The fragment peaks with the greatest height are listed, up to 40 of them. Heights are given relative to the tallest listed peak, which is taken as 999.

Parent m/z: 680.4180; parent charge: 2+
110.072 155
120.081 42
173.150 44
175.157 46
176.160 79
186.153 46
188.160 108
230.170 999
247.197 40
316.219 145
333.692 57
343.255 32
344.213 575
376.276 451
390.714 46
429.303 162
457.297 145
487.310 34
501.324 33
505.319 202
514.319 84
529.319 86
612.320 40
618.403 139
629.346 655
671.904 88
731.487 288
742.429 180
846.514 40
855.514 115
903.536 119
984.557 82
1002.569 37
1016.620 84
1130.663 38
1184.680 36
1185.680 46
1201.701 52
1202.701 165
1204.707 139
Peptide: [TMT6plex]-NLGDLLEK[TMT6plex] [almost certain, 99%]
Modifications: a TMT 6/10/11-plex tag on the N-terminus and a TMT 6/10/11-plex tag on K8
Precursor mass error: +2.9 ppm
Cleavages seen: 7 of 7
Protein: Protein O-glucosyltransferase 3 (Poglut3, G5E897)
Species: Mus musculus
Observed mass: 1358.821 Da
Peak annotations: 376.276 = y1; 505.319 = y2; 618.403 = y3; 731.487 = y4; 846.514 = y5; 903.536 = y6; 1016.620 = y7; 344.213 = b1; 457.297 = b2; 514.319 = b3; 629.346 = b4; 742.429 = b5; 855.514 = b6; 984.557 = b7; 487.310 = y2-H2O; 612.320 = b4-NH3; 316.219 = a1; 429.303 = a2; 671.904 = precursor-NH3++; 230.170 = tag ion

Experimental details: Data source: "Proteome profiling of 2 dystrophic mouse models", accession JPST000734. The sample comes from Mus musculus. Enzyme used for proteolysis: trypsin. Run on Q Exactive, fragmented with HCD.